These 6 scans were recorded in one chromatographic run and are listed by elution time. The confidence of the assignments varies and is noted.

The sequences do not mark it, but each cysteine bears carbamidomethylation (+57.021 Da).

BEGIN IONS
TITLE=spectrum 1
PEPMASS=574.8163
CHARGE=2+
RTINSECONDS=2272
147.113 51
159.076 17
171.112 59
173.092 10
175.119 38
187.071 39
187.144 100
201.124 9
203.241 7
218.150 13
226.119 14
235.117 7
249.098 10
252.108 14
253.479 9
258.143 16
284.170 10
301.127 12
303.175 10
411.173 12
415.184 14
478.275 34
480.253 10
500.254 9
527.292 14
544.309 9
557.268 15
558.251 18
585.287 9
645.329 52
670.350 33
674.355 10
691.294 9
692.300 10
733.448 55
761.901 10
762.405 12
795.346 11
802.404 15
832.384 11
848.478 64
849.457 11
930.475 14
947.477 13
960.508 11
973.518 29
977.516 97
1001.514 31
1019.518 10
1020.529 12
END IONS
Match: unidentified

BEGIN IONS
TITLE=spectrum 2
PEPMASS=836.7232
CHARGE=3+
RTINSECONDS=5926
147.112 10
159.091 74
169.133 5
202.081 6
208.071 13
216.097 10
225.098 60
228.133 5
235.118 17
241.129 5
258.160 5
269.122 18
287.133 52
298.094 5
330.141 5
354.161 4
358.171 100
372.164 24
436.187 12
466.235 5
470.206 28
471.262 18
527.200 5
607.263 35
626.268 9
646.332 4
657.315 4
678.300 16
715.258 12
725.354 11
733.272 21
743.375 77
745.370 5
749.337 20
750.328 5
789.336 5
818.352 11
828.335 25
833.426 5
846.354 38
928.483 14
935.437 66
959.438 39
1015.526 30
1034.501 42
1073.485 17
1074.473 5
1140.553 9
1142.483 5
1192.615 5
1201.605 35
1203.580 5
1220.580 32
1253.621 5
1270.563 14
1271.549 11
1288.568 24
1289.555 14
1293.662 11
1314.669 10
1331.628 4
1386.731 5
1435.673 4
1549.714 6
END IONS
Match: unknown

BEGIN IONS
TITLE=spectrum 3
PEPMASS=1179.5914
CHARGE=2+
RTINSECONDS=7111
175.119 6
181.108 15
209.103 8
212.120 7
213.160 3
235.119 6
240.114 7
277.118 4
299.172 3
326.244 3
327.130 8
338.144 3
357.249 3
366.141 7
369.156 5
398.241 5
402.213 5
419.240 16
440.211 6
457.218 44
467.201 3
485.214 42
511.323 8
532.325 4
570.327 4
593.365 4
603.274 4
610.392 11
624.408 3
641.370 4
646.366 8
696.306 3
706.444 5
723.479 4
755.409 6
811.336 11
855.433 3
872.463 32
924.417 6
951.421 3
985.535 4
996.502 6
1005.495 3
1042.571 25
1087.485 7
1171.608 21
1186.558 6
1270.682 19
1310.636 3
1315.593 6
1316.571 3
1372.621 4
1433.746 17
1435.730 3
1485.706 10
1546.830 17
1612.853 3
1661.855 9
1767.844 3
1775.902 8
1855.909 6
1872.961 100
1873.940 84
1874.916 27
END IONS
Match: unassigned

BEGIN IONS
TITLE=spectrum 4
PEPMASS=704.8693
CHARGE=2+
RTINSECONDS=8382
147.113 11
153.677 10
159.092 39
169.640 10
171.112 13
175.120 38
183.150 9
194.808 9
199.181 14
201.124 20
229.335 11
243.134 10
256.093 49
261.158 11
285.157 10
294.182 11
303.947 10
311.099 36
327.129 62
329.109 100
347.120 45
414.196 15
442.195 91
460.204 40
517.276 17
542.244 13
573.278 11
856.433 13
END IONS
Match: no reliable match

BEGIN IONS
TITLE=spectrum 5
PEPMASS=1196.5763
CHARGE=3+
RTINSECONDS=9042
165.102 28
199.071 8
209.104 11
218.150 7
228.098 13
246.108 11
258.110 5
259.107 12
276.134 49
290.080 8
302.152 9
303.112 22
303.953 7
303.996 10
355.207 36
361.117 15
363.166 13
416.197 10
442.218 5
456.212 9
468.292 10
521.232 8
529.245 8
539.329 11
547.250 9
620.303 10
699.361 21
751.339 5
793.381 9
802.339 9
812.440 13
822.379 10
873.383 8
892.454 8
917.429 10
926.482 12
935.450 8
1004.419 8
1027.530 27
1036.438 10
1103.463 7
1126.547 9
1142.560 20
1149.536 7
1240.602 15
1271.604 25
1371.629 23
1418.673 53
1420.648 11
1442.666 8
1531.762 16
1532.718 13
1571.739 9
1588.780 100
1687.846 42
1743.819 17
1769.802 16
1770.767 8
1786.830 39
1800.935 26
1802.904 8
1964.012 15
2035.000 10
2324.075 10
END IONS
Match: no peptide assigned

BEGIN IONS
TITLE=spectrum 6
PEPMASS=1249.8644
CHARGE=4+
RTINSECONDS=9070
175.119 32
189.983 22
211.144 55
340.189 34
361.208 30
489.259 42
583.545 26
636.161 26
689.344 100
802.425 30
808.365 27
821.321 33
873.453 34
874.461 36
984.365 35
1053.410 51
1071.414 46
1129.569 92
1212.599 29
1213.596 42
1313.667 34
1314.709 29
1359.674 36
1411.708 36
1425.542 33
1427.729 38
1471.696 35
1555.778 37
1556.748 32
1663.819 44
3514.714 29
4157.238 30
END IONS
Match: unidentified

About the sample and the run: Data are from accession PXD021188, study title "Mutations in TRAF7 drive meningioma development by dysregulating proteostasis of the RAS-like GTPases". Sample organism: Homo sapiens. Sample conditions: material: primary meningeal cells; extract: tryptic digest, total proteome. The digesting enzyme was trypsin. The instrument was Q Exactive HF.